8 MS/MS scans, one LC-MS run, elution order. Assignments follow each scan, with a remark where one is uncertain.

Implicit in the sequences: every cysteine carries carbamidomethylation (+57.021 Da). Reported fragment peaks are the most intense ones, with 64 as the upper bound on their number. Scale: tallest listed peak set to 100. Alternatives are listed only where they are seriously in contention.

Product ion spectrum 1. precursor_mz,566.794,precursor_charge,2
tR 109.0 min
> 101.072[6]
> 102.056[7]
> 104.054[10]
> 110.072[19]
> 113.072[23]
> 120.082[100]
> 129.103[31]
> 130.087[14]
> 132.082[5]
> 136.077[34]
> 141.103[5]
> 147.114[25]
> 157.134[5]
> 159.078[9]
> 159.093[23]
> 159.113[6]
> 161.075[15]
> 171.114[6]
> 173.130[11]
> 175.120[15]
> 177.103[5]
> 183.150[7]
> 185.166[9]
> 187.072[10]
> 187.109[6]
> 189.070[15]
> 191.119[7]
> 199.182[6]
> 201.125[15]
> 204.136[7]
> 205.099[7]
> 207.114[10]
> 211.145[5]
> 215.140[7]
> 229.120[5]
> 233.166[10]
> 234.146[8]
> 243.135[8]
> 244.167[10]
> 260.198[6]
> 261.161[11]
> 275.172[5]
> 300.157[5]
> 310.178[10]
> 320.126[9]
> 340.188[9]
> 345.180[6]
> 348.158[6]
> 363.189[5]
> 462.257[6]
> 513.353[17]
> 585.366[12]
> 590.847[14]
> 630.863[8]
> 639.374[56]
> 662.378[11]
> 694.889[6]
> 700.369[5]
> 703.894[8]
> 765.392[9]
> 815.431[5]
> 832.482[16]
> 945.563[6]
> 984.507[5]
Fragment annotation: {"y1 +K": 147.114, "y2 +Y": 310.178, "y8": 984.507, "b2 +FG": 205.099, "b3 +D": 320.126, "y1-H2O": 129.103, "y1-NH3": 130.087, "a2": 177.103, "imm. E": 102.056, "imm. F": 120.082, "imm. Y": 136.077}
Sequence: FGDLFIEYK isolated at M+1
Chance of being right: 65%
Runners-up: another sequence or form (35%)

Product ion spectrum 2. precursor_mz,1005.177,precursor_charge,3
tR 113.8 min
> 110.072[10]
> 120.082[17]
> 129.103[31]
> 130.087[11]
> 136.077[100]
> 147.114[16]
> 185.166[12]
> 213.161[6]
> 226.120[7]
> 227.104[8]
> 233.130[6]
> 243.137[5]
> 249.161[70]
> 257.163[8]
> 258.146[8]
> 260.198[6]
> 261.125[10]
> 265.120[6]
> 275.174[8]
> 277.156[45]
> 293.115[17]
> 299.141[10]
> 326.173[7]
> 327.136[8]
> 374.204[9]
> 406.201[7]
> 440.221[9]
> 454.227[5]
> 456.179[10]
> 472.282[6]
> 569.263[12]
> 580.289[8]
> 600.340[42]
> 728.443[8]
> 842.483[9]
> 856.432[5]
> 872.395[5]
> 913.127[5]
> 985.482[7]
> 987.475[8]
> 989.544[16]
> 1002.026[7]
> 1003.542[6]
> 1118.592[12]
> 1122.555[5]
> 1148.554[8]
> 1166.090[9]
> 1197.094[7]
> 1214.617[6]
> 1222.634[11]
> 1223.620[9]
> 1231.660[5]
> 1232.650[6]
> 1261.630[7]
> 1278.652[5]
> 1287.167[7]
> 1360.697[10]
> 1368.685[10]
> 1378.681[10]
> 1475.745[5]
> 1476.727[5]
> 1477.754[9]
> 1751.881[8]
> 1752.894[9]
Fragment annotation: {"y1 +K": 147.114, "y2 +Q": 275.174, "y5 +PEV": 600.340, "y6 +K": 728.443, "y7 +N": 842.483, "y8 +F": 989.544, "y9 +E": 1118.592, "y10 +L": 1231.660, "y11 +E": 1360.697, "y12 +D": 1475.745, "y14 +YL": 1751.881, "y19++": 1166.090, "y20++ +L": 1222.634, "y21++ +E": 1287.167, "y22++ +Y": 1368.685, "b2 +IY": 277.156, "b3 +Y": 440.221, "b4 +E": 569.263, "b9": 1148.554, "b10 +L": 1261.630, "y1-H2O": 129.103, "y1-NH3": 130.087, "y2-H2O": 257.163, "y2-NH3": 258.146, "y4-H2O++": 243.137, "y21-NH3++": 1278.652, "a2": 249.161, "int(PE)": 227.104, "int(YE-CO)": 265.120, "int(YE)": 293.115, "int(YY-CO)": 299.141, "int(PEV)": 326.173, "int(YY)": 327.136, "int(YEL)": 406.201, "int(YYE)": 456.179, "imm. H": 110.072, "imm. F": 120.082, "imm. Y": 136.077, "y14 13C": 1752.894}
Sequence: IYYELSNQHLYLDELEFNKPEVQK isolated at M+1
Chance of being right: 99%

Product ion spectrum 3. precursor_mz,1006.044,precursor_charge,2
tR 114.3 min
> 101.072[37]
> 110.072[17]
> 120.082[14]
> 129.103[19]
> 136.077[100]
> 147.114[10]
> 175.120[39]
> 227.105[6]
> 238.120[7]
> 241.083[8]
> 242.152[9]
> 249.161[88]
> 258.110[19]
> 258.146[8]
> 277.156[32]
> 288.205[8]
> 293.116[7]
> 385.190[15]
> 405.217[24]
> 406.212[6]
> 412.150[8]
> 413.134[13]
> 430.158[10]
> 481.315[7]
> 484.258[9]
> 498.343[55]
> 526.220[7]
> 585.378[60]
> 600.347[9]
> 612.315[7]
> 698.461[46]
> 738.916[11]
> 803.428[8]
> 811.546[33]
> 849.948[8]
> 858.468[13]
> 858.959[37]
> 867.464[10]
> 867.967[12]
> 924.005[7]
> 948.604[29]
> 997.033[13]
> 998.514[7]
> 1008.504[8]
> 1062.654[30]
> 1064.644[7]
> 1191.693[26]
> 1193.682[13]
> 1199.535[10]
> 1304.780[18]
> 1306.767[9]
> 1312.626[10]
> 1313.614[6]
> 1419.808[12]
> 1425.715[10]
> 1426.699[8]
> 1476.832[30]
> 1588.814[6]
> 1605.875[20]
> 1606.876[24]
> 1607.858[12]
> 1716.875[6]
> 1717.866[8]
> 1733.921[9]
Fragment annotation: {"y1 +R": 175.120, "y2 +I": 288.205, "y4 +PI": 498.343, "y5 +S": 585.378, "y6 +L": 698.461, "y7 +L": 811.546, "y8 +H": 948.604, "y9 +N": 1062.654, "y10 +E": 1191.693, "y11 +L": 1304.780, "y12 +D": 1419.808, "y13 +G": 1476.832, "y13++": 738.916, "y14 +E": 1605.875, "y15 +Q": 1733.921, "y15++": 867.464, "y16++ +I": 924.005, "b2 +YI": 277.156, "b3 +Q": 405.217, "b10": 1199.535, "b11 +L": 1312.626, "b12 +L": 1425.715, "y4-NH3": 481.315, "y15-H2O++": 858.468, "y15-NH3++": 858.959, "a2": 249.161, "prec-NH3++": 997.033, "int(IQ)": 242.152, "int(QE)": 258.110, "int(QEGD)": 430.158, "imm. Q": 101.072, "imm. H": 110.072, "imm. Y": 136.077, "y15++ 13C": 867.967, "y14 13C": 1606.876}
Sequence: YIQEGDLENHLLSPIIR isolated at M+1
Chance of being right: 99%

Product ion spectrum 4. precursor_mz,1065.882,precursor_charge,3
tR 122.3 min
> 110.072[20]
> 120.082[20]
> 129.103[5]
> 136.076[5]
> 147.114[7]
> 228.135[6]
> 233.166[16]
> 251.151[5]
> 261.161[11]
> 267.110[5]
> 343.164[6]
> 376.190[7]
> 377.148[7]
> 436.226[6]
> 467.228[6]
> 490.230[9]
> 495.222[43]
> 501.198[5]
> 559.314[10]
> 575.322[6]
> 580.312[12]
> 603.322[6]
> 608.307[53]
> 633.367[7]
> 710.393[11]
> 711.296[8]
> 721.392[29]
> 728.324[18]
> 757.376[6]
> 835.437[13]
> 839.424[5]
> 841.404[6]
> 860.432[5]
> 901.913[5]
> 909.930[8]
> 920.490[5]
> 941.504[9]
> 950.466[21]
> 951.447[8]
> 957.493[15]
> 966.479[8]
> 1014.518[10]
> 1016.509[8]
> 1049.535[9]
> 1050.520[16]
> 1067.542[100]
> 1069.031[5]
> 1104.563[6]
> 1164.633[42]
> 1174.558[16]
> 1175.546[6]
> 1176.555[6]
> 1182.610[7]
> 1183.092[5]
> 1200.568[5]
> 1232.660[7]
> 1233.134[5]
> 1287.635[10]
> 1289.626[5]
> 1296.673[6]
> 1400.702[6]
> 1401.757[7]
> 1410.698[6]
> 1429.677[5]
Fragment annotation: {"y1 +K": 147.114, "y6": 633.367, "y9 +TSV": 920.490, "y11 +PF": 1164.633, "y20++": 1069.031, "y22++ +NI": 1182.610, "y24++ +EV": 1296.673, "b2 +IF": 261.161, "b3 +D": 376.190, "b4 +N": 490.230, "b5 +L": 603.322, "b16++": 909.930, "b17++ +L": 966.479, "y1-H2O": 129.103, "y24-H2O++": 1287.635, "a2": 233.166, "a5": 575.322, "int(DNL)": 343.164, "int(FDN)": 377.148, "imm. H": 110.072, "imm. F": 120.082}
Sequence: IFDNLEVNIGNHGHEELVPFTSVAQTSVK isolated at M+1
Chance of being right: 90%

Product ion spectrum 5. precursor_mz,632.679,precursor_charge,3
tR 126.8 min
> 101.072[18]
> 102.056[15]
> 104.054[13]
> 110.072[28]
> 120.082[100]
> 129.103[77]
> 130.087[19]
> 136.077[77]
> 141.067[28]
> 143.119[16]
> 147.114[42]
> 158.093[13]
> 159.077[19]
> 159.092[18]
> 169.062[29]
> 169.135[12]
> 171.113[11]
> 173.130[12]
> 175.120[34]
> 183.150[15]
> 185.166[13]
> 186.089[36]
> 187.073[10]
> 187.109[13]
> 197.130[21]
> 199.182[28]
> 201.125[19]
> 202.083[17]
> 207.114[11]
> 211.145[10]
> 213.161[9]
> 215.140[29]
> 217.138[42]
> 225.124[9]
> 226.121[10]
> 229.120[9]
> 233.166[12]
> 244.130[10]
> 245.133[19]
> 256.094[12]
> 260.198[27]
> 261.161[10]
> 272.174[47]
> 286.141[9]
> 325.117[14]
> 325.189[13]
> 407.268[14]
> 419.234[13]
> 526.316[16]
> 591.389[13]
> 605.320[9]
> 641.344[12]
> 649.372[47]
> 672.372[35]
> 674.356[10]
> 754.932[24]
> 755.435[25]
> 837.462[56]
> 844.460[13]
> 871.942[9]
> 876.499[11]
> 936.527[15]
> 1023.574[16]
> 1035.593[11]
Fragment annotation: {"y1 +K": 147.114, "y2 +L": 260.198, "y3 +F": 407.268, "y5 +AL": 591.389, "y13++": 754.932, "b2 +AN": 186.089, "y1-H2O": 129.103, "y1-NH3": 130.087, "y11-NH3++": 641.344, "b2-NH3": 169.062, "b3-NH3": 256.094, "a2": 158.093, "int(NPI)": 325.189, "imm. E": 102.056, "imm. H": 110.072, "imm. F": 120.082, "y13++ 13C": 755.435}
Sequence: ANSNPINHDELVALFLK isolated at M+1
Chance of being right: 90%

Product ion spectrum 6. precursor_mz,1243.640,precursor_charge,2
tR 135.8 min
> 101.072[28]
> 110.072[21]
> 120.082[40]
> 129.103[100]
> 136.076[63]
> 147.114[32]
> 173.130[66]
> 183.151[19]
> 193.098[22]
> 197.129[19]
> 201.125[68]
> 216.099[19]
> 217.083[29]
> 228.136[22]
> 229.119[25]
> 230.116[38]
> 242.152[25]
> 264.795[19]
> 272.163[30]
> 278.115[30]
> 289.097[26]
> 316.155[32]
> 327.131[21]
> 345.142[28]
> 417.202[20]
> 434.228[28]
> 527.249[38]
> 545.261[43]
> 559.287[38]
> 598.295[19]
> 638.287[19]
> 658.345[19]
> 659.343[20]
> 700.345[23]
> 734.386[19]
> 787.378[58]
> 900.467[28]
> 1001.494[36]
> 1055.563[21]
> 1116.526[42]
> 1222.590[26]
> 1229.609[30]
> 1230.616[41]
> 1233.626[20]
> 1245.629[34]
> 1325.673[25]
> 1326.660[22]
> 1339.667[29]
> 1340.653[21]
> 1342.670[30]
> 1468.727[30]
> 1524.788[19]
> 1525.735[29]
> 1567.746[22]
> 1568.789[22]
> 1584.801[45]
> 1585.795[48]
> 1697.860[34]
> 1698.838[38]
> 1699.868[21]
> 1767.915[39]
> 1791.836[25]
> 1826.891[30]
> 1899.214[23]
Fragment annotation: {"y1 +K": 147.114, "y5": 559.287, "y9": 1001.494, "y10 +D": 1116.526, "y11 +I": 1229.609, "y12 +L": 1342.670, "y15 +INQ": 1697.860, "y16 +E": 1826.891, "b2 +SI": 201.125, "b3 +D": 316.155, "b4 +T": 417.202, "b5 +Q": 545.261, "b6 +I": 658.345, "b7 +E": 787.378, "b8 +I": 900.467, "b14": 1584.801, "y1-H2O": 129.103, "y12-NH3": 1325.673, "y14-NH3": 1567.746, "b5-H2O": 527.249, "a2": 173.130, "prec-H2O++": 1233.626, "int(DTQ-H2O)": 327.131, "int(DTQ)": 345.142, "imm. Q": 101.072, "imm. H": 110.072, "b6 13C": 659.343, "y11 13C": 1230.616, "b14 13C": 1585.795}
Sequence: SIDTQIEINQLIDTLNNHTSSK isolated at M+2
Chance of being right: 98%

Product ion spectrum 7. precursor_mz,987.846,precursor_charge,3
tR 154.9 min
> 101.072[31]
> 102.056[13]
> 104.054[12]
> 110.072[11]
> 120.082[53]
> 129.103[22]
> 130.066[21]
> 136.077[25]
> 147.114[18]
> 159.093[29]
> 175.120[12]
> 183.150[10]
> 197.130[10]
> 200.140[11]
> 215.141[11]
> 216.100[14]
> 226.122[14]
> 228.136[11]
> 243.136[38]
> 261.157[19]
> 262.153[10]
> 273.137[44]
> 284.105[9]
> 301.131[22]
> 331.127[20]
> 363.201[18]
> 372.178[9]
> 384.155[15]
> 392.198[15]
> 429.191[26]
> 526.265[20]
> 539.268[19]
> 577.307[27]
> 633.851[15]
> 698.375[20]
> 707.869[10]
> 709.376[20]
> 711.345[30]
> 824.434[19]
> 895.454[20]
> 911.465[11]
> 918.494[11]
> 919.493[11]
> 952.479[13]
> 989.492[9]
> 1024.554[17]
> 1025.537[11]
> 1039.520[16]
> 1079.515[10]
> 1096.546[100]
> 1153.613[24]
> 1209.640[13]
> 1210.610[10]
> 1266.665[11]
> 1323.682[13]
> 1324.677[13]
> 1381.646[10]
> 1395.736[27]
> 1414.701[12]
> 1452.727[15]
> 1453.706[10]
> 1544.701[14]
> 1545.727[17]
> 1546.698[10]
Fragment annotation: {"y1 +R": 175.120, "y2 +S": 262.153, "y3 +T": 363.201, "y4 +Y": 526.265, "y6 +NA": 711.345, "y7 +I": 824.434, "y8 +Q": 952.479, "y9 +S": 1039.520, "y10 +G": 1096.546, "y11 +I": 1209.640, "y12 +N": 1323.682, "y13 +E": 1452.727, "y18++": 1025.537, "b9": 911.465, "b10 +L": 1024.554, "b11 +E": 1153.613, "b11++": 577.307, "b12 +L": 1266.665, "b12++": 633.851, "b13 +E": 1395.736, "b13++": 698.375, "y10-NH3": 1079.515, "y16-H2O++": 895.454, "int(NI-CO)": 200.140, "int(LE-CO)": 215.141, "int(SQ)": 216.100, "int(PQ)": 226.122, "int(NI)": 228.136, "int(LE)": 243.136, "int(ELE)": 372.178, "imm. Q": 101.072, "imm. E": 102.056, "imm. Y": 136.077, "y12 13C": 1324.677}
Sequence: GTQTRPQAALELEIENIGSQINAYTSR isolated at M+1
Chance of being right: 98%

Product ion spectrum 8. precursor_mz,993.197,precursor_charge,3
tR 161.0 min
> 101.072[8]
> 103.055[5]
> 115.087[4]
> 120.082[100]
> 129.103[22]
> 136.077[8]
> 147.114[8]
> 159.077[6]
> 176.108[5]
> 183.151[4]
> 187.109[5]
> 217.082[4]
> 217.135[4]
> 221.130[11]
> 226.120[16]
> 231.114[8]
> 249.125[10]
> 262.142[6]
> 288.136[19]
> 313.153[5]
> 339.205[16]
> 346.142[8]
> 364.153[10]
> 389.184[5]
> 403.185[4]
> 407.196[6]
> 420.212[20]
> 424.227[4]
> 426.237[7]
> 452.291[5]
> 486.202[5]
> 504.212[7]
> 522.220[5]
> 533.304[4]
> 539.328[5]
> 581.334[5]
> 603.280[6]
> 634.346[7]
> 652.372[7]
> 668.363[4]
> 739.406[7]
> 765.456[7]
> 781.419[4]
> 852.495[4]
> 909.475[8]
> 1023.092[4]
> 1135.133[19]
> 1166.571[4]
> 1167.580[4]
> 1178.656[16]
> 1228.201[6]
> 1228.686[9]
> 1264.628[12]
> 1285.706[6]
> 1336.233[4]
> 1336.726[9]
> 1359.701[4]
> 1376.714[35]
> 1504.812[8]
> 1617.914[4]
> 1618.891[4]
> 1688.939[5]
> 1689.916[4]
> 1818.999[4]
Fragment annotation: {"y1 +K": 147.114, "y2 +D": 262.142, "y4 +SA": 420.212, "y5 +I": 533.304, "y6 +T": 634.346, "y7 +F": 781.419, "y8 +Q": 909.475, "y10 +QE": 1166.571, "y12 +PI": 1376.714, "y13 +K": 1504.812, "y14 +L": 1617.914, "y15 +A": 1688.939, "y20++": 1135.133, "y21++ +S": 1178.656, "y22++ +V": 1228.201, "y23++ +D": 1285.706, "y24++ +T": 1336.233, "b2 +GT": 159.077, "b4 +FT": 407.196, "b5 +D": 522.220, "b13": 1359.701, "y1-H2O": 129.103, "y4-NH3": 403.185, "b3-H2O": 288.136, "b4-H2O": 389.184, "b5-H2O": 504.212, "b6-H2O": 603.280, "int(VS)": 187.109, "int(TD)": 217.082, "int(TF-CO)": 221.130, "int(PQ)": 226.120, "int(TF-H2O)": 231.114, "int(TF)": 249.125, "int(SPQ)": 313.153, "int(PQL)": 339.205, "int(FTD-H2O)": 346.142, "int(FTD)": 364.153, "int(SPQL)": 426.237, "int(PQLL)": 452.291, "int(PQLLE)": 581.334, "int(PQLLEA)": 652.372, "imm. Q": 101.072, "imm. F": 120.082, "y10 13C": 1167.580, "y24++ 13C": 1336.726}
Sequence: GTFTDVSPQLLEALKPIQEQFTISADK isolated at M+1
Chance of being right: 99%

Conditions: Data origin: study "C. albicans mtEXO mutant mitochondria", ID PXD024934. The biological source of the sample is Candida albicans. Experimental condition: material: isolated mitochondria; extract: FASP trypsin digest. Protease: trypsin. MS2 spectra: HCD, acquired on LTQ Orbitrap Elite.